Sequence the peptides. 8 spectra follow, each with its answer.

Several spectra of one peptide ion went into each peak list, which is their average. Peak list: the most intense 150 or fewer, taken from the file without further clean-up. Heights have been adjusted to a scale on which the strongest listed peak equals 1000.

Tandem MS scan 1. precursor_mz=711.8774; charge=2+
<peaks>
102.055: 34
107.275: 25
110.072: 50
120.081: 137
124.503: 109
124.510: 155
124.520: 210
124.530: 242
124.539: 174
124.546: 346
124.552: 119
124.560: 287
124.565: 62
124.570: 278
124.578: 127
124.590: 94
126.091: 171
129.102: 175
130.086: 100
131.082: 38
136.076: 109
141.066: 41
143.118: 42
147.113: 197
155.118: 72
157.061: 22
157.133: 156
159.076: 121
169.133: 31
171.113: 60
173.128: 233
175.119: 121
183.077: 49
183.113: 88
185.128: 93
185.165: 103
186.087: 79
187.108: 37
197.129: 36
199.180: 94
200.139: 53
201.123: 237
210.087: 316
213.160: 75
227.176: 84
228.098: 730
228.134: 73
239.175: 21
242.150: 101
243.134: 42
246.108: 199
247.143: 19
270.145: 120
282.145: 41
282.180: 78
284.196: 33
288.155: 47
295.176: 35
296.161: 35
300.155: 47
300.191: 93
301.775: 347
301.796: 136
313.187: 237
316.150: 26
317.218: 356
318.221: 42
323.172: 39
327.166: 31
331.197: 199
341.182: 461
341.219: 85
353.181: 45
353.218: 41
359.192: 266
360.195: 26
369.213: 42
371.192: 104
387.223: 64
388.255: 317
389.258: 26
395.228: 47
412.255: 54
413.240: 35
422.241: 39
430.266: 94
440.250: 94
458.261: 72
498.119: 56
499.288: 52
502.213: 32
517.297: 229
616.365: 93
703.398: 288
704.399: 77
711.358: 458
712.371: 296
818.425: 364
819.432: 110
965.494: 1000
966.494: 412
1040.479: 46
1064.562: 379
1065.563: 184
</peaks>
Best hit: ASSLVFDSVEAK(ac)K - almost certain
Source protein: Cystathionine beta-lyase MetC (metC, P06721)
Stretches of unproven order: A1-S2
Labelled peaks:
mz,ion
965.494,y8
228.098,b3-H2O
341.182,b4-H2O
966.494,y8 iso1
1064.562,y9
818.425,y7
317.218,y2
388.255,y3
703.398,y6
359.192,b4
201.123,internal SL
173.128,internal SL-CO
517.297,y4
331.197,a4
246.108,b3
147.113,y1
1065.563,y9 iso1
129.102,y1-H2O
126.091,Imm-K(ac)-NH3
120.081,Imm-F
159.076,b2
270.145,internal SSL-H2O
819.432,y7 iso1
371.192,internal EAK(ac)
185.165,internal LV-CO
242.150,internal AK(ac)
130.086,y1-NH3
440.250,b5-H2O
430.266,a5
300.191,y2-NH3
616.365,y5
183.113,internal SL-H2O
704.399,y6 iso1
213.160,internal LV
458.261,b5
387.223,internal SSLV
499.288,y4-H2O
300.155,internal VEA
288.155,internal SSL
353.181,internal EAK(ac)-H2O
143.118,Imm-K(ac)
318.221,y2 iso1
141.066,b2-H2O
282.145,internal VEA-H2O
131.082,a2
187.108,internal SV
102.055,Imm-E
316.150,internal SVE
360.195,b4 iso1
389.258,y3 iso1
247.143,internal VF

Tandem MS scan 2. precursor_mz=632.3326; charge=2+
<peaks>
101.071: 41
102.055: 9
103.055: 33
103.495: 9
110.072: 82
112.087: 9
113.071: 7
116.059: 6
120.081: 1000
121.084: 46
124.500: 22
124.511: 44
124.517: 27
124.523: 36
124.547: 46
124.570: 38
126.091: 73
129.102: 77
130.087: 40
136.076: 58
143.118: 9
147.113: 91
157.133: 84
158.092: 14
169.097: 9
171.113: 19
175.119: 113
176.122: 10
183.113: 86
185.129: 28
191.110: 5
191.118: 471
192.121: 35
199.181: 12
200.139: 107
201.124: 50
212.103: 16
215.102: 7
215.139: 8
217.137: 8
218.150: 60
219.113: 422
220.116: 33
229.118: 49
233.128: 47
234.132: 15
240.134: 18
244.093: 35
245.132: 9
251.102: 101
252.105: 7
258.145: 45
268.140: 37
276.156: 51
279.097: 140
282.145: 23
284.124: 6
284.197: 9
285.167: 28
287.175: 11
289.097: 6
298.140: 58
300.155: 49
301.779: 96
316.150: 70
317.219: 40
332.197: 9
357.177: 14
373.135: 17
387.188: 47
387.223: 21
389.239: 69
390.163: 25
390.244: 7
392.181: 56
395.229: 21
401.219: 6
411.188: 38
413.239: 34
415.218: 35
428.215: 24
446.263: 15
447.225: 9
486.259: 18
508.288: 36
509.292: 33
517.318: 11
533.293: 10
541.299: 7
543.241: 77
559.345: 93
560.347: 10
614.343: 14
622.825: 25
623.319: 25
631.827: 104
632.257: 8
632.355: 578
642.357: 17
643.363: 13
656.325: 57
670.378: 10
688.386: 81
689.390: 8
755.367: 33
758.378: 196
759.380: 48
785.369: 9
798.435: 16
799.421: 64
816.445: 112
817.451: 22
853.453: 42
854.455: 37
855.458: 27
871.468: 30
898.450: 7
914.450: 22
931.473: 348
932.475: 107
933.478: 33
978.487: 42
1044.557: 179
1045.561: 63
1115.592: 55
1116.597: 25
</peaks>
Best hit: FAIDQEK(carb)LEK - highly likely
Source protein: Transaldolase B (talB, P0A870)
Stretches of unproven order: F1-A2, Q5-K7
Labelled peaks:
mz,ion
120.081,Imm-F
191.118,a2
219.113,b2
147.113,y1
129.102,y1-H2O
389.239,y3
799.421,y6-H2O
276.156,y2
300.155,internal AID
121.084,Imm-F iso1
258.145,y2-H2O
101.071,Imm-Q
130.087,y1-NH3
192.121,a2 iso1
220.116,b2 iso1
623.319,p-H2O^2+
428.215,internal AIDQ
914.450,y7-H2O
486.259,b8-NH3^2+
373.135,internal DQE
357.177,internal IDQ
332.197,b3
102.055,Imm-E
447.225,b4
390.244,y3 iso1

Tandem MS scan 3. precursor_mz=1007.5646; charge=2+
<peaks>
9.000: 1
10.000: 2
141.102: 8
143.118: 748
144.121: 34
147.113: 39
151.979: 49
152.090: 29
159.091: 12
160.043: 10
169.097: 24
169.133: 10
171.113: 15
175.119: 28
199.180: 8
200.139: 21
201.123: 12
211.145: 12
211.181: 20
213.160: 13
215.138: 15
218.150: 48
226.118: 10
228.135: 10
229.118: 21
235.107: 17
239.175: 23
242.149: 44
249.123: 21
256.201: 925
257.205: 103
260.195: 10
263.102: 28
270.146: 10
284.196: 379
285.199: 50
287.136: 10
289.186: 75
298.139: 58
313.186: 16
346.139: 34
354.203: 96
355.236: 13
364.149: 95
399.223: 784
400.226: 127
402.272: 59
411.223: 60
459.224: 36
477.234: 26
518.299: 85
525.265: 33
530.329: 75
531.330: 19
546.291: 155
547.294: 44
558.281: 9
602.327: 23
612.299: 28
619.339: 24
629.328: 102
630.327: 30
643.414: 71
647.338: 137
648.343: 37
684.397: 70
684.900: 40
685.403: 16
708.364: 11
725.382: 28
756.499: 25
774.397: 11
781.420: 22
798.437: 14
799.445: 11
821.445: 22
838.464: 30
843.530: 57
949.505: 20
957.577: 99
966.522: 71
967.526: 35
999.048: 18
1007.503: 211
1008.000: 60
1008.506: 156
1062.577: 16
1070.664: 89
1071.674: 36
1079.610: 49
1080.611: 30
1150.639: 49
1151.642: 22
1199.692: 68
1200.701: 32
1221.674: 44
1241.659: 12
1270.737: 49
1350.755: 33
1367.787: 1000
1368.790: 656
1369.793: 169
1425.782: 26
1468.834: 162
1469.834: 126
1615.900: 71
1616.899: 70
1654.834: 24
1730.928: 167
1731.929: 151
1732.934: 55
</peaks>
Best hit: (cam)-LLDFTPAELNSLLQLAAK - almost certain
Source protein: Ornithine carbamoyltransferase subunit I (argI, P04391)
Stretches of unproven order: none
Labelled peaks:
mz,ion
1367.787,y13
256.201,a2
399.223,b3
143.118,a1
1368.790,y13 iso1
284.196,b2
1369.793,y13 iso2
1730.928,y16
1468.834,y14
546.291,b4
1731.929,y16 iso1
647.338,b5
400.226,b3 iso1
1469.834,y14 iso1
257.205,a2 iso1
629.328,b5-H2O
957.577,y9
364.149,internal DFT
1070.664,y10
518.299,a4
289.186,y3
530.329,y5
643.414,y6
1615.900,y15
1616.899,y15 iso1
684.397,y13^2+
1199.692,y11
411.223,internal PAEL
402.272,y4
298.139,internal PAE
843.530,y8
1732.934,y16 iso2
285.199,b2 iso1
1270.737,y12
218.150,y2
547.294,b4 iso1
242.149,internal LQ
684.900,y13^2+ iso1
147.113,y1
648.343,b5 iso1
1071.674,y10 iso1
144.121,a1 iso1
346.139,internal DFT-H2O
1350.755,y13-NH3
525.265,internal PAELN
1200.701,y11 iso1
630.327,b5-H2O iso1
612.299,internal PAELNS
263.102,internal DF
477.234,internal LDFT
756.499,y7
619.339,a5
169.097,internal PA
229.118,internal LD
249.123,internal FT
200.139,y2-H2O
531.330,y5 iso1
999.048,p-NH3^2+
235.107,internal DF-CO
685.403,y13^2+ iso2
313.186,internal QLA
171.113,b1
355.236,internal LLQ
201.123,y2-NH3
228.135,internal LN
270.146,internal TPA
141.102,internal PA-CO

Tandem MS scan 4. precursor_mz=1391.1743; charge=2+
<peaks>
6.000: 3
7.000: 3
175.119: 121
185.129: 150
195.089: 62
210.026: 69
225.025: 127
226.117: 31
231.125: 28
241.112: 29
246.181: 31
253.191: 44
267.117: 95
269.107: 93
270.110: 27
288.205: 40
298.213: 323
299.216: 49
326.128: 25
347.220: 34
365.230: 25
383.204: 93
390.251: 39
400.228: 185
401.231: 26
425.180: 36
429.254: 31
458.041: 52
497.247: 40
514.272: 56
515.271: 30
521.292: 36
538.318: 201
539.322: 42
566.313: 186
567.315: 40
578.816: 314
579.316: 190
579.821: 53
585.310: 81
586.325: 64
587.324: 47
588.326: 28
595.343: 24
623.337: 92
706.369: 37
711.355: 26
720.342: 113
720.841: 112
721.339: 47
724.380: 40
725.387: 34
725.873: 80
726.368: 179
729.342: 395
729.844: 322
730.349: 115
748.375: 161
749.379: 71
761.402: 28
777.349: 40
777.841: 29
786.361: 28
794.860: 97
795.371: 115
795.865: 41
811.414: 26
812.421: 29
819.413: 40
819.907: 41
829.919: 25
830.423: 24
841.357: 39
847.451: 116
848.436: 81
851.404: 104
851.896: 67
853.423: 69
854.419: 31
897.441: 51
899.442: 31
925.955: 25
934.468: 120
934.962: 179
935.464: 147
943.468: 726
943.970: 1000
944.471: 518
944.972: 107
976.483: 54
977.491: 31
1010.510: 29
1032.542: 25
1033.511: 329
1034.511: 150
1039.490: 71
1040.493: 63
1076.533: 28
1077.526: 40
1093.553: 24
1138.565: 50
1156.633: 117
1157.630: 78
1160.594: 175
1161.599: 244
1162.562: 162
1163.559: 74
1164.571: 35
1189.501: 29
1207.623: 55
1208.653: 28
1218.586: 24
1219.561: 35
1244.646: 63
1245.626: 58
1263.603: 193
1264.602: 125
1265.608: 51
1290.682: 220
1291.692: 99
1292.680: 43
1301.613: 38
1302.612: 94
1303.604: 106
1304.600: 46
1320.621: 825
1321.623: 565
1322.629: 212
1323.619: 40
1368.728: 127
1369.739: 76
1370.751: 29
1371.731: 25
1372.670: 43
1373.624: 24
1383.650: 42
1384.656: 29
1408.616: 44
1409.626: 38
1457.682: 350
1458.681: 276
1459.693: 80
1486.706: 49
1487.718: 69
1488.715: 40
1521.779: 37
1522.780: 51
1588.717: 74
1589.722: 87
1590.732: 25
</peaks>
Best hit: FFSDIGGRALLM(ox)HGTEGEVYANPQR - almost certain
Source protein: Uncharacterized protein YbiB (ybiB, P30177)
Stretches of unproven order: F1-M12, P23-Q24
Labelled peaks:
mz,ion
1320.621,y12
1321.623,y12 iso1
729.342,y13^2+
1457.682,y13
1033.511,y9
298.213,internal ALL
729.844,y13^2+ iso1
1458.681,y13 iso1
1161.599,b11-NH3 iso1
1322.629,y12 iso2
1263.603,y11
400.228,y3
1160.594,b11-NH3
1162.562,y10
748.375,y6
1034.511,y9 iso1
1264.602,y11 iso1
175.119,y1
847.451,y7
730.349,y13^2+ iso2
720.342,y13-H2O^2+
720.841,y13-H2O^2+ iso1
1303.604,y12-NH3
1302.612,y12-H2O
383.204,y3-NH3
585.310,y5
1459.693,y13 iso2
1163.559,y10 iso1
749.379,y6 iso1
514.272,y4
976.483,y8
1265.608,y11 iso2
299.216,internal ALL iso1
721.339,y13-H2O^2+ iso2
1304.600,y12-NH3 iso1
1077.526,y20-H2O^2+
1323.619,y12 iso3
497.247,y4-NH3
425.180,internal HGTE
1164.571,y10 iso2
977.491,y8 iso1
515.271,y4 iso1
401.231,y3 iso1

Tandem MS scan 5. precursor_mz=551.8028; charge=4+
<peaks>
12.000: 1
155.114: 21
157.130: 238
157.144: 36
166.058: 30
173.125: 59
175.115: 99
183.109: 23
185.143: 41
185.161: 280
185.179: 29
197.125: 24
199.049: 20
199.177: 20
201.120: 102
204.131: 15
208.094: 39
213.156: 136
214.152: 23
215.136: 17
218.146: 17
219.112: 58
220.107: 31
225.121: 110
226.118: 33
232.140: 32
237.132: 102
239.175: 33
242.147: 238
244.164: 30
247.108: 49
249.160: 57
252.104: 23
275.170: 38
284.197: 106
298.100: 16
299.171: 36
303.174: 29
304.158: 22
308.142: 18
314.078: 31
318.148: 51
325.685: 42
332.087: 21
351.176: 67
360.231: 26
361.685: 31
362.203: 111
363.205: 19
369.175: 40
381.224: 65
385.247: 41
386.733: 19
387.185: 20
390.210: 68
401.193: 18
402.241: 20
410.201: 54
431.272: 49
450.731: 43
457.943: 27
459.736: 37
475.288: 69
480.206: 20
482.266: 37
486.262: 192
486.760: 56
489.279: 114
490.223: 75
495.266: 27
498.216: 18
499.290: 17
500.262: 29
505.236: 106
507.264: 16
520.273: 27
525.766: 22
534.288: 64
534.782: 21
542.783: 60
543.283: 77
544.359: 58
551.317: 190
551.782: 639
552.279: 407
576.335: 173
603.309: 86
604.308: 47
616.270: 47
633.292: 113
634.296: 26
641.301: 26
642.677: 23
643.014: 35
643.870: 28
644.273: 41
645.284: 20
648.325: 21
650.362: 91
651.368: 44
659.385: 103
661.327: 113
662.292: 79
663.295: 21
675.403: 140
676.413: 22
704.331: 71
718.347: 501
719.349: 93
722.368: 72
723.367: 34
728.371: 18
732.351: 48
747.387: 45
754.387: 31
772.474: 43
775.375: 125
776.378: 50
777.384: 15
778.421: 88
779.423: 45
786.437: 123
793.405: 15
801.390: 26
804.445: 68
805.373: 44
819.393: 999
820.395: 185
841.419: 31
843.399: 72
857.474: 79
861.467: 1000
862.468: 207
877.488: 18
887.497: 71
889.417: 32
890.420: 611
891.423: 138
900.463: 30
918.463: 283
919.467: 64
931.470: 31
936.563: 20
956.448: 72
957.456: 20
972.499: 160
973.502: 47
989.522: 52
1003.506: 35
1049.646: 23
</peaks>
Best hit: VHNPAVEKRLAAITAQDSQR - almost certain
Source protein: 5-methyltetrahydropteroyltriglutamate--homocysteine methyltransferase (metE, P25665)
Stretches of unproven order: V1-H2, P4-E7, K8-A11
Labelled peaks:
mz,ion
918.463,y8
486.262,y9-H2O^2+
972.499,y9-NH3
786.437,b15^2+
633.292,y5
505.236,y4
237.132,b2
175.115,y1
857.474,b8-H2O
704.331,y6
390.210,y3
351.176,b3
919.467,y8 iso1
486.760,y9-H2O^2+ iso1
989.522,y9
973.502,y9-NH3 iso1
616.270,y5-NH3
747.387,b7
805.373,y7
450.731,y8-H2O^2+
459.736,y8^2+
900.463,y8-H2O
303.174,y2
643.870,b12^2+
495.266,y9^2+
634.296,y5 iso1
308.142,y5-H2O^2+

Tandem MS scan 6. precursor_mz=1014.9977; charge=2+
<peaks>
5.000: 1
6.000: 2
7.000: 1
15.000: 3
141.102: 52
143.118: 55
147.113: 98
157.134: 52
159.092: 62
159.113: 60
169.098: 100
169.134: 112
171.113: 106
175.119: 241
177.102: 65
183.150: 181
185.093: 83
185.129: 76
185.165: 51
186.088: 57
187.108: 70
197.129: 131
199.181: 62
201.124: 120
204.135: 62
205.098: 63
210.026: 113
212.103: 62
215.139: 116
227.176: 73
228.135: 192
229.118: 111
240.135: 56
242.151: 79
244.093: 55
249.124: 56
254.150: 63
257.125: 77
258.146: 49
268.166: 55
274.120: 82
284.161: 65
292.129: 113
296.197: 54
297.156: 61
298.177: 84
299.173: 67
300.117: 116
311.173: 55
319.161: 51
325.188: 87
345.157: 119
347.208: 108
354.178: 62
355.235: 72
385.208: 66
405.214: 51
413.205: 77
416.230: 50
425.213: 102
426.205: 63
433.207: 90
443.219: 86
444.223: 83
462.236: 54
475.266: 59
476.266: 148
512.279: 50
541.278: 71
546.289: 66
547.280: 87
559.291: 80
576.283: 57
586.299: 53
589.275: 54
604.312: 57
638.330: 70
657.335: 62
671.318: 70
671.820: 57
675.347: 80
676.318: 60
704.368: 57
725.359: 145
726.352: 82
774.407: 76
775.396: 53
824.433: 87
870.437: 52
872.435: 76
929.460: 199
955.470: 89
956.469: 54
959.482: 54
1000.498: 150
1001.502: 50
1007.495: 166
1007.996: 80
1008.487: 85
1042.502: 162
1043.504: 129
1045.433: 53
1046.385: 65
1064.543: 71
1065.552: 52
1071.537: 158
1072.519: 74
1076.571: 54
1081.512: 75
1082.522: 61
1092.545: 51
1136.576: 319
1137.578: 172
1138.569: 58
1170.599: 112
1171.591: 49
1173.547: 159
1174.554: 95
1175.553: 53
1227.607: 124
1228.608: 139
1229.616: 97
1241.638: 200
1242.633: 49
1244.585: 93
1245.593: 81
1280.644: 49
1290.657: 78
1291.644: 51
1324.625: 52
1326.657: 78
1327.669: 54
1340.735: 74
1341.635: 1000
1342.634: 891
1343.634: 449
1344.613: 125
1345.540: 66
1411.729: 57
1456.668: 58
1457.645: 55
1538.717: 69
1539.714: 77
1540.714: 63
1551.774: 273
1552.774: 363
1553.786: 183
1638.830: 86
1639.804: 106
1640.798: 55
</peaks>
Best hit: VAGFSP(ox)IPAMSMVSYAAGTR - highly likely
Source protein: Respiratory nitrate reductase 2 alpha chain (narZ, P19319)
Stretches of unproven order: V1-A2, F4-S5, P6-I7, A16-T19
Labelled peaks:
mz,ion
1341.635,y13
1342.634,y13 iso1
1343.634,y13 iso2
175.119,y1
228.135,b3
1042.502,y10
1173.547,y11
725.359,y7
1043.504,y10 iso1
292.129,internal GFS
171.113,b2
1174.554,y11 iso1
1244.585,y12
955.470,y9
824.433,y8
274.120,internal GFS-H2O
726.352,y7 iso1
1245.593,y12 iso1
671.318,y13^2+
638.330,y6
475.266,y5
671.820,y13^2+ iso1
143.118,a2
462.236,b5
956.469,y9 iso1
1175.553,y11 iso2
1324.625,y13-NH3

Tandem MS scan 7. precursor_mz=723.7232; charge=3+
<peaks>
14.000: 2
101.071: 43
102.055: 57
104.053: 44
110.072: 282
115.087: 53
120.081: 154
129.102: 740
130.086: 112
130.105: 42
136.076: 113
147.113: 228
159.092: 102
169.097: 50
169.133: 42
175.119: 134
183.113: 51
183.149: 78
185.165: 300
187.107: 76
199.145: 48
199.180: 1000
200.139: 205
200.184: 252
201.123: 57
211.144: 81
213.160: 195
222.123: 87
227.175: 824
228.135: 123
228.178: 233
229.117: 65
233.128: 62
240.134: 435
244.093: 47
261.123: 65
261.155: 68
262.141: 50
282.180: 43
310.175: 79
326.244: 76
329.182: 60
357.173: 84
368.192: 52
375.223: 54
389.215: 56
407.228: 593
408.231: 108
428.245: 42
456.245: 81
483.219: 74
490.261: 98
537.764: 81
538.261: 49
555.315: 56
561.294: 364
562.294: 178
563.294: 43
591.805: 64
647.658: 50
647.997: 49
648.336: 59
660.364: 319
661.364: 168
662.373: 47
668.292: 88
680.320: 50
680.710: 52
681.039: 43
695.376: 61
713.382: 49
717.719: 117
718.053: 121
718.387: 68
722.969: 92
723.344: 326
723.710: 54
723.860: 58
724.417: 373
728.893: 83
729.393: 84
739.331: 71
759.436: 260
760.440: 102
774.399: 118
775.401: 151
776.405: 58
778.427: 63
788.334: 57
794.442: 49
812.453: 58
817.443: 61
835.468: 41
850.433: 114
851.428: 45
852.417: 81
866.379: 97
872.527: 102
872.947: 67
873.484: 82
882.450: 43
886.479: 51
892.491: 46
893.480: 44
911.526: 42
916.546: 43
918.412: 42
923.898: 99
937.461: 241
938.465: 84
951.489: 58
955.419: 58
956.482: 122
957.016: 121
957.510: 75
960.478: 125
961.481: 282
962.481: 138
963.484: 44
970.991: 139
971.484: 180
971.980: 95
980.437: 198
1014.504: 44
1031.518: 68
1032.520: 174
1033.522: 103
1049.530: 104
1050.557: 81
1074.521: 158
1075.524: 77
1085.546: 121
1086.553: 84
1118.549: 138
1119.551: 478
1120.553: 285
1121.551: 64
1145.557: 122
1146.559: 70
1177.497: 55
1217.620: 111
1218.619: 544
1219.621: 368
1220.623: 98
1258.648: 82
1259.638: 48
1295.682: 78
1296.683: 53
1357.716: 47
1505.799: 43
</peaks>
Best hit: EKGAD(me)VVVVLAHSGLSADPYK - almost certain
Source protein: 2',3'-cyclic-nucleotide 2'-phosphodiesterase/3'-nucleotidase (cpdB, P08331)
Stretches of unproven order: K2-V6, G14-L15, S16-D18
Labelled peaks:
mz,ion
129.102,y1-H2O
407.228,y3
240.134,b2-H2O
660.364,b13^2+
110.072,Imm-H
937.461,y9
147.113,y1
1074.521,y10
775.401,y7-H2O
1145.557,y11
718.053,p-H2O^3+ iso1
717.719,p-H2O^3+
850.433,y8
136.076,Imm-Y
130.086,y1-NH3
408.231,y3 iso1
938.465,y9 iso1
729.393,y14^2+ iso1
357.173,internal GAD(me)V
728.893,y14^2+
1258.648,y12
537.764,y10^2+
310.175,y2
1075.524,y10 iso1
1146.559,y11 iso1
718.387,p-H2O^3+ iso2
778.427,y15^2+
695.376,b7-H2O
329.182,internal GLSA
776.405,y7-H2O iso1
812.453,b8
102.055,a1
389.215,y3-H2O
368.192,b4-H2O
680.710,y20^3+
680.320,y6
794.442,b8-H2O
538.261,y10^2+ iso1
713.382,b7
1259.638,y12 iso1
1357.716,y13
851.428,y8 iso1
681.039,y20^3+ iso1
911.526,b9
130.105,y1-H2O iso1

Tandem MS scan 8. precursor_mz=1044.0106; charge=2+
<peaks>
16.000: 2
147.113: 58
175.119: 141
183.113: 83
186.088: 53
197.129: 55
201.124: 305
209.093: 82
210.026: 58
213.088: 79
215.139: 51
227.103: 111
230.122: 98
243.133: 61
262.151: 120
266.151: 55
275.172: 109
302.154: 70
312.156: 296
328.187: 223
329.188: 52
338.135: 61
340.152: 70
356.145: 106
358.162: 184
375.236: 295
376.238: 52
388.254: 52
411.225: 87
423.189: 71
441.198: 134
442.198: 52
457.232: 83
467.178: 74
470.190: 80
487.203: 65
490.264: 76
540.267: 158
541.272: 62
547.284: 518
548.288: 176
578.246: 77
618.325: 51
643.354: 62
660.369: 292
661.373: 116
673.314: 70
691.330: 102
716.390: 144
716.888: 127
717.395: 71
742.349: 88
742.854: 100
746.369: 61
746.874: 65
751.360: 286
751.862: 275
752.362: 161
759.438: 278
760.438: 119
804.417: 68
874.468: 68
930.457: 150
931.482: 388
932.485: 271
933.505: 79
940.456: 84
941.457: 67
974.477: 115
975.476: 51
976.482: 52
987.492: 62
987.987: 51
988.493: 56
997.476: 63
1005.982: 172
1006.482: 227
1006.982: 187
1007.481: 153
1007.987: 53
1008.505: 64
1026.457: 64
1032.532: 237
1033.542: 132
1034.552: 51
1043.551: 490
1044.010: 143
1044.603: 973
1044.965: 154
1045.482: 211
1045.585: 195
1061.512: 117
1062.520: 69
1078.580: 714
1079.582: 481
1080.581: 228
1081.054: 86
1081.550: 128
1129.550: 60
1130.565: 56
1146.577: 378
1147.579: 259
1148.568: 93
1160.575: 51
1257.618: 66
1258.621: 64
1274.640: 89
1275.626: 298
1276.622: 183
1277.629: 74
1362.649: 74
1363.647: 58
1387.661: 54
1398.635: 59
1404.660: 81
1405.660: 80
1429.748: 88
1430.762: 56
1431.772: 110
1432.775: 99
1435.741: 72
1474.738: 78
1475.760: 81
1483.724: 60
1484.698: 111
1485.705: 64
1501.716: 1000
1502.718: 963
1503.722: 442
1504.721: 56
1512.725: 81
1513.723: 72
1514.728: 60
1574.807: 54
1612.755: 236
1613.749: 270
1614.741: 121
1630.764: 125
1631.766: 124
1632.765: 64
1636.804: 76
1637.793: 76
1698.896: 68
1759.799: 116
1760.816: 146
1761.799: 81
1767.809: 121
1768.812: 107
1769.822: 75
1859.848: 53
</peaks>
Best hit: VEVETP(me2)EENTGDVIGDLSR - almost certain
Source protein: Elongation factor G (fusA, P0A6M8)
Stretches of unproven order: V1-V3, T5-P6
Labelled peaks:
mz,ion
547.284,y5
931.482,y9
1146.577,y11
201.124,a2
1275.626,y12
375.236,y3
660.369,y6
759.438,y7
932.485,y9 iso1
1147.579,y11 iso1
1032.532,y10
328.187,b3
358.162,internal EVE
1276.622,y12 iso1
548.288,y5 iso1
540.267,b5-H2O
1044.010,p^2+
175.119,y1
1033.542,y10 iso1
262.151,y2
760.438,y7 iso1
661.373,y6 iso1
1148.568,y11 iso2
457.232,b4
1512.725,y14-NH3
1404.660,y13
1405.660,y13 iso1
490.264,y4
1277.629,y12 iso2
1513.723,y14-NH3 iso1
340.152,internal EVE-H2O
874.468,y8
1257.618,y12-H2O
1258.621,y12-H2O iso1
541.272,b5-H2O iso1
1514.728,y14-NH3 iso2
1129.550,y11-NH3
1130.565,y11-NH3 iso1
376.238,y3 iso1
329.188,b3 iso1
1034.552,y10 iso2

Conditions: Origin (species): Escherichia coli. Spectra were acquired by HCD fragmentation.